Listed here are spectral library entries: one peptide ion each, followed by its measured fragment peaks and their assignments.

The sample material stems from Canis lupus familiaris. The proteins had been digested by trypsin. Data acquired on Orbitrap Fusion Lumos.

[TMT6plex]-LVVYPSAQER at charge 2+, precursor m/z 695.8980
112.087, 3 <imm R-NH3>;
116.071, 4;
136.076, 9 <imm Y>;
158.093, 8 <y1-NH3>;
173.150, 4;
175.119, 54 <y1>;
185.092, 3 <internal PS>;
186.153, 5;
230.170, 100 <intact tag>;
230.184, 5;
238.118, 6;
269.125, 7;
273.155, 3;
287.135, 7 <y2-NH3>;
304.160, 4 <y2>;
315.260, 39 <a1>;
342.270, 3;
343.255, 82 <b1>;
376.277, 5;
380.156, 5;
384.188, 9 <internal PSAQ>;
397.183, 5;
414.329, 14 <a2>;
415.195, 5 <y3-NH3>;
432.221, 3 <y3>;
435.764, 3;
442.323, 73 <b2>;
444.775, 3;
495.221, 4;
503.258, 3 <y4>;
513.232, 9 <internal PSAQE>;
513.396, 10 <a3>;
541.392, 81 <b3>;
547.251, 3;
590.293, 3 <y5>;
627.313, 6;
653.291, 7;
669.332, 4 <y6-H2O>;
670.316, 29 <y6-NH3>;
676.294, 5;
676.460, 11 <a4>;
687.343, 41 <y6>;
704.455, 70 <b4>;
731.636, 3;
801.505, 5 <b5>;
833.382, 10 <y7-NH3>;
850.406, 41 <y7>;
870.532, 6 <b6-H2O>;
888.539, 13 <b6>;
931.474, 3;
931.583, 5 <a7>;
941.571, 5 <b7-H2O>;
949.474, 57 <y8>;
959.573, 9 <b7>;
1030.532, 4 <y9-H2O>;
1048.542, 70 <y9>;
1087.639, 6 <b8>;
1161.625, 25;
1216.672, 6 <b9>;
1218.648, 10;
1228.604, 3;
1232.663, 29;
1235.672, 60;
1372.798, 4
Confidence in the match: secure, 99%